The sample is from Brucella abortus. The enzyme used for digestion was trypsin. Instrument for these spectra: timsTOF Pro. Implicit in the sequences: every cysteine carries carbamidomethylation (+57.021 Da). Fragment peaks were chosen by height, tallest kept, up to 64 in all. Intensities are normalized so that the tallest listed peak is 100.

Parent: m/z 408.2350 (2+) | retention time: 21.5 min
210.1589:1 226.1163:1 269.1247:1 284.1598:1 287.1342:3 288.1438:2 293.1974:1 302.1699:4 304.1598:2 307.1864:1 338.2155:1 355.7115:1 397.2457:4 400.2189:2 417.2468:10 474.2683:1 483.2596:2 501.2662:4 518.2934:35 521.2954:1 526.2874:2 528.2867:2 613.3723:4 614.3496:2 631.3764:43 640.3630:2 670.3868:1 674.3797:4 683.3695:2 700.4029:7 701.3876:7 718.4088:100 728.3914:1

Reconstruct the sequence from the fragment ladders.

In neutral form, the 2+ precursor at m/z 408.2350 has a mass of 814.455 Da.

Reading the y ions from the C-terminus, with water plus a proton (19.018) as the start:
y2 304.1598: +285.1420 = tentatively E + R, or V + W, order unknown
y3 417.2468: +113.0870 = L/I
y4 518.2934: +101.0466 = T
y5 631.3764: +113.0830 = L/I
y6 718.4088: +87.0324 = S
Final y -> MH+: 97.05 = P

Partial sequence: PSLTL[gap 285.1420]. I and L are not distinguished.

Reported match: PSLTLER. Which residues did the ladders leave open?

- ER: calculated 285.144, observed 285.1420
Its calculated mass is 814.455 Da, and the precursor gives 814.455.

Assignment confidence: firm
Fragment ions: 304.1598 y2, 417.2468 y3, 518.2934 y4, 631.3764 y5, 718.4088 y6, 287.1342 y2-NH3, 400.2189 y3-NH3, 501.2662 y4-NH3, 613.3723 y5-H2O, 614.3496 y5-NH3, 307.1864 y5-H2O²⁺, 700.4029 y6-H2O, 701.3876 y6-NH3, 284.1598 int SLT-H2O, 302.1699 int SLT